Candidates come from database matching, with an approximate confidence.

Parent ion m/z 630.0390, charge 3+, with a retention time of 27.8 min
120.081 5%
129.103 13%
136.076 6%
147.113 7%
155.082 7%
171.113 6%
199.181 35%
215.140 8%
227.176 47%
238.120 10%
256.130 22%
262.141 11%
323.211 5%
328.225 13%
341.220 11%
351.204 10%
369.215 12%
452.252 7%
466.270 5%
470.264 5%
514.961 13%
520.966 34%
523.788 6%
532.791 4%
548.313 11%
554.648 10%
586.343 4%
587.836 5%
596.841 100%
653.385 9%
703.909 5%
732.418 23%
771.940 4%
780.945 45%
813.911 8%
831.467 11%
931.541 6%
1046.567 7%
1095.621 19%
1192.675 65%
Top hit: ILTPGTLPPQIRPIEDK
Match confidence: confident, 99%
Chemical formula: C86H146N22O25
Precursor mass error: +6.5 ppm
Matched intensity: 84%
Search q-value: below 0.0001
Marked peaks: 147.113 is y1 +K; 262.141 is y2 +D; 1095.621 is y9; 548.313 is y9 2+; 1192.675 is y10 +P; 596.841 is y10 2+; 653.385 is y11 2+ +L; 703.909 is y12 2+ +T; 732.418 is y13 2+ +G; 780.945 is y14 2+ +P; 520.966 is y14 3+; 831.467 is y15 2+ +T; 554.648 is y15 3+; 227.176 is b2 +IL; 328.225 is b3 +T; 129.103 is y1-H2O; 587.836 is y10-H2O 2+; 771.940 is y14-H2O 2+; 199.181 is a2; 155.082 is int. PG; 215.140 is int. LT; 238.120 is int. TPG-H2O; 256.130 is int. TPG; 369.215 is int. LTPG; 466.270 is int. PGTLP

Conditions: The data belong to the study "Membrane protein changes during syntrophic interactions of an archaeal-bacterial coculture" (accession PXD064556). Species listed for the study: Nitratidesulfovibrio vulgaris str. Hildenborough and Methanococcus maripaludis S2. Conditions of this sample: material: whole cells; medium: CCMA medium, anaerobic, 37 °C; time: stationary phase. Protease: trypsin. Spectra were acquired by HCD fragmentation; the instrument was Orbitrap Exploris 480.